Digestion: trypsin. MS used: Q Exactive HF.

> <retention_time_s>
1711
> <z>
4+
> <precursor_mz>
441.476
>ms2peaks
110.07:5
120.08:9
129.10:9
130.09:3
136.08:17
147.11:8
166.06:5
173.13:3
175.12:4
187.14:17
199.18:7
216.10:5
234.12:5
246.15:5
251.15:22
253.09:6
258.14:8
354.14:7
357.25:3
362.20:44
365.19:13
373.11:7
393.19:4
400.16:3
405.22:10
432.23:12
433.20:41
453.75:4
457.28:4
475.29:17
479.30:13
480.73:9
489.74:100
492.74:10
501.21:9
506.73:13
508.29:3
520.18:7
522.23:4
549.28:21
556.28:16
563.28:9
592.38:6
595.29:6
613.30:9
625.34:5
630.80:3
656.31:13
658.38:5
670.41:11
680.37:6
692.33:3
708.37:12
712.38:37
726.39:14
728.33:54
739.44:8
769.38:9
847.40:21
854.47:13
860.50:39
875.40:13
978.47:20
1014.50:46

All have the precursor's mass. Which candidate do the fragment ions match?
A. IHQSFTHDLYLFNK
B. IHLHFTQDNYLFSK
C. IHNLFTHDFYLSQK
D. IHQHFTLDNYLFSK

C, namely IHNLFTHDFYLSQK.

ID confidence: almost certain
Assigned peaks: 489.74 [b_8^2+], 362.20 [y_3], 251.15 [b_2], 978.47 [b_8], 475.29 [y_4], 136.08 [Imm-Y], 726.39 [b_6], 365.19 [b_3], 432.23 [b_7^2+], 501.21 [internal FTHD], 480.73 [b_8-H2O^2+], 563.28 [b_9^2+], 129.10 [y_1-H2O], 120.08 [Imm-F], 258.14 [y_2-NH3], 147.11 [y_1], 354.14 [internal THD], 110.07 [Imm-H], 625.34 [b_5], 457.28 [y_4-H2O], 130.09 [y_1-NH3], 400.16 [internal HDF]